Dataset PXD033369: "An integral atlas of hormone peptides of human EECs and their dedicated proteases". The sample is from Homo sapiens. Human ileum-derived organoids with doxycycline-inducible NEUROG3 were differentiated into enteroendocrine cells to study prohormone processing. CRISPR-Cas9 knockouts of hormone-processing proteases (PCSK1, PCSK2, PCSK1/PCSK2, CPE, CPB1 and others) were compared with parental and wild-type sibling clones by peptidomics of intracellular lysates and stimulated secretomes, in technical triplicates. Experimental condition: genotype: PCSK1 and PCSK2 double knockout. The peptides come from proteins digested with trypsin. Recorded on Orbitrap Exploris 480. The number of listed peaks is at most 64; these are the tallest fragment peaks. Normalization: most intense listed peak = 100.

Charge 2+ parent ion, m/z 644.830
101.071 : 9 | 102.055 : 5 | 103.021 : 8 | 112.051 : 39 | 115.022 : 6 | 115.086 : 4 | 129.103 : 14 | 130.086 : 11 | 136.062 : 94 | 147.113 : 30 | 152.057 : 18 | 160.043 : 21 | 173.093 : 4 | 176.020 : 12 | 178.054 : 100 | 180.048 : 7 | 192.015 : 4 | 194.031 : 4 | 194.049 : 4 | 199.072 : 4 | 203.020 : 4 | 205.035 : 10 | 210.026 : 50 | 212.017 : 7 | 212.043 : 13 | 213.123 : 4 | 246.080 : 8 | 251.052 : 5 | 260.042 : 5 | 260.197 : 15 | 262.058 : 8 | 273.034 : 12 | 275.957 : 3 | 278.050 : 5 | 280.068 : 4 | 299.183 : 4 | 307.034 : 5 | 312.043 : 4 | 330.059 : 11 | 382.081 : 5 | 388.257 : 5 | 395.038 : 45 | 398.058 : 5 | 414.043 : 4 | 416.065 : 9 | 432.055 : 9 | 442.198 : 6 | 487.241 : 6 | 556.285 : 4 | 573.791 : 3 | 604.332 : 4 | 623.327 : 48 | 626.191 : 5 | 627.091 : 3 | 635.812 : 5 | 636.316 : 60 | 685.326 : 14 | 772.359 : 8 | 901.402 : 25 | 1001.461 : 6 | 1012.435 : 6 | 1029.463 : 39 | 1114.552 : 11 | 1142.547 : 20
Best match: (carb)-VRQEESEQIK (moderate)
Peak annotations:
636.316 p-NH3++
1029.463 b8
147.113 y1
901.402 b7
1142.547 b9
260.197 y2
129.103 y1-H2O
685.326 b5
1114.552 a9
130.086 y1-NH3
101.071 imm Q
772.359 b6
1012.435 b8-NH3
1001.461 a8
442.198 b7-H2O++
102.055 imm E
388.257 y3
556.285 b4
604.332 y5
299.183 b2
115.086 a1
573.791 y9++